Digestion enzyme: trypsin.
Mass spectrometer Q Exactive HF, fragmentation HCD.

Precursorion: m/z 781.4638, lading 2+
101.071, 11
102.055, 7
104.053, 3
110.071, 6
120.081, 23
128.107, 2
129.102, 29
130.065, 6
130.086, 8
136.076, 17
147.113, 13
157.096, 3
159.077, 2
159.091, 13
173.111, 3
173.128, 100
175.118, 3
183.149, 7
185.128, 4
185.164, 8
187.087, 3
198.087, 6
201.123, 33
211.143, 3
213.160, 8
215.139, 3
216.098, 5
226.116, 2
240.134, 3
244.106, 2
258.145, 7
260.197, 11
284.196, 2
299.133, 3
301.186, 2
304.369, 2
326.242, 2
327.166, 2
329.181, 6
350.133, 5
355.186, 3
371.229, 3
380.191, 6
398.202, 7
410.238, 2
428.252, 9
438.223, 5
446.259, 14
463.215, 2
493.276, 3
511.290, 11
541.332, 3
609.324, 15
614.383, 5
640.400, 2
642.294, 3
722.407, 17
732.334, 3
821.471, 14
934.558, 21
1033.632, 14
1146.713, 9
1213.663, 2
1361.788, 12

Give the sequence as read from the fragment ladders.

The 2+ precursor at m/z 781.4638 corresponds to a neutral mass of 1560.913 Da.

The y ions, taken from the C-terminus, build up from water plus a proton (19.018):
y1 147.113: +128.095 = K
y2 260.197: +113.084 = L/I
y 446.259: +186.062 = a gap (could be W, or A + D, or E + G, in either order)
y 609.324: +163.065 = Y
y 722.407: +113.083 = L/I
y 821.471: +99.064 = V
y 934.558: +113.087 = L/I
y 1033.632: +99.074 = V
y 1146.713: +113.081 = L/I
Difference between MH+ and the last y ion: 415.21 = an unresolved gap

Here is the b series, read from the N-terminus and starting from a proton (1.007):
b2 201.123: +200.116 = a gap (could be L/I + S, or T + V, in either order)
b3 258.145: +57.022 = G

Given the precursor mass, the b ion at 258.145 and the y ion at 1146.713 break bonds that are 158.07 apart: a gap (could be A + S, or G + T, in either order)

Reading, N- to C-terminus: {200.116}G{158.07}LVLVLY{186.062}LK (unresolved stretches are given as masses). Read L as L or I.

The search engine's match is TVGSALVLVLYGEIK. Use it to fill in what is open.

- TV: calculated 200.116, observed 200.116
- SA: calculated 158.069, observed 158.07
- GE: calculated 186.064, observed 186.062
Calculated mass 1560.913 Da; observed 1560.913 Da.

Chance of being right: 0.99
Labelled peaks:
147.113,y1
260.197,y2
446.259,y4
609.324,y5
722.407,y6
821.471,y7
934.558,y8
1033.632,y9
1146.713,y10
201.123,b2
258.145,b3
129.102,y1-18
130.086,y1-17
371.229,y3-18
428.252,y4-18
240.134,b3-18
327.166,b4-18
398.202,b5-18
511.290,b6-18
173.128,a2
157.096,int(VG)
159.077,int(SA)
185.128,int(AL)
185.164,int(LV-28)
198.087,int(GSA-18)
213.160,int(LV)
216.098,int(GSA)
284.196,int(ALV)
326.242,int(LVL)
329.181,int(GSAL)
350.133,int(YGE)
463.215,int(LYGE)
102.055,Imm-E
136.076,Imm-Y